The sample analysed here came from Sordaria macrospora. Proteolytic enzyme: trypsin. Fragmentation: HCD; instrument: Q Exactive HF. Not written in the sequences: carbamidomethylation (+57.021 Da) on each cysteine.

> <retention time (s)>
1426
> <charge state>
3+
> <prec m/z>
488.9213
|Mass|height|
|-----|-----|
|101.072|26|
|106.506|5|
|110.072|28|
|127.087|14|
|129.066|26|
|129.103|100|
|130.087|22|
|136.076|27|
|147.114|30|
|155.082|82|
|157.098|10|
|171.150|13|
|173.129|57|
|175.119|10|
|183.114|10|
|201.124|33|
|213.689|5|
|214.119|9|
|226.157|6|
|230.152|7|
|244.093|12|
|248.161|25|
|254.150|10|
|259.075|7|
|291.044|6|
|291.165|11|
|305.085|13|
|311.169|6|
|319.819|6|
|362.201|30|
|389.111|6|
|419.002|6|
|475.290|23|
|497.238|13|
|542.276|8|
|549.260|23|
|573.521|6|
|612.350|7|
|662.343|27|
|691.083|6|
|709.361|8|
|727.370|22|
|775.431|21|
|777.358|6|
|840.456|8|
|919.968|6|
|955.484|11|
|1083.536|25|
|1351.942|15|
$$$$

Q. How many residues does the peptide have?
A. Residues: 15.

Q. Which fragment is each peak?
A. 147.114 [y1] | 248.161 [y2] | 362.201 [y3] | 475.290 [y4] | 612.350 [y5] | 727.370 [y6] | 840.456 [y7] | 955.484 [y8] | 1083.536 [y10] | 542.276 [y10(2+)] | 129.066 [b2] | 129.103 [y1-H2O] | 130.087 [y1-NH3] | 230.152 [y2-H2O] | 709.361 [y6-H2O] | 101.072 [a2] | 214.119 [int GVG] | 244.093 [int GAD] | 254.150 [int PGV] | 311.169 [int PGVG] | 497.238 [int PGVGAD] | 110.072 [imm. H]

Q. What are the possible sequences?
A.
#1 GAPGVGADLS[Formyl]HINTK | 90%